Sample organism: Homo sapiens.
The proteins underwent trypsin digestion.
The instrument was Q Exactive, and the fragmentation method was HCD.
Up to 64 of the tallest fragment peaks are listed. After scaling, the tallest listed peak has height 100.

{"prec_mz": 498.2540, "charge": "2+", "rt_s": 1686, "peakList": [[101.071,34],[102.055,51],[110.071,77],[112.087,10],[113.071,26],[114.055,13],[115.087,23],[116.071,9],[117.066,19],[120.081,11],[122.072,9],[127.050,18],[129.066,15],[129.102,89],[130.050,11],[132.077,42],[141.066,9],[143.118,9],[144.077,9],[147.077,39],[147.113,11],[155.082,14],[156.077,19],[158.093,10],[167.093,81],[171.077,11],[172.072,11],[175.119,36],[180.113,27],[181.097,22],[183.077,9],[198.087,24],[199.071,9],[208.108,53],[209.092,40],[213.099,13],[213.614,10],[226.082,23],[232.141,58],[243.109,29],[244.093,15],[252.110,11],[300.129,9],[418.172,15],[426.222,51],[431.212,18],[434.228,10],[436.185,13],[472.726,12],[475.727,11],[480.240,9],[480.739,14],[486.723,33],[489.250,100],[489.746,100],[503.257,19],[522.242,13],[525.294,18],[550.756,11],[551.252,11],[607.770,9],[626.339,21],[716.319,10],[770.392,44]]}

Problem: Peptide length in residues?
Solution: Length: 9 residues.

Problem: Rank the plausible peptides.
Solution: {"QPGSTVH[Carbamidomethyl]GR": "highly likely"}

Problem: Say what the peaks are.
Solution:
mz,ion
101.071,a1
110.071,immonium H
112.087,immonium R-NH3
155.082,int. PG
158.093,y1-NH3
175.119,y1
208.108,b2-H2O
209.092,b2-NH3
232.141,y2
252.110,int. H[Carbamidomethyl]G
426.222,y3
434.228,y8²⁺
489.250,precursor-H2O²⁺
489.746,precursor-NH3²⁺
525.294,y4
626.339,y5
770.392,y7

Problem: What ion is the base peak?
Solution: The identity of the m/z 489.746 peak is precursor-NH3²⁺: the whole peptide after loss of ammonia.

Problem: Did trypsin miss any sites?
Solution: Zero missed sites.

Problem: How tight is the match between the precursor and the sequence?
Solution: m/z (calc) = 498.2545; error = -1.0 ppm.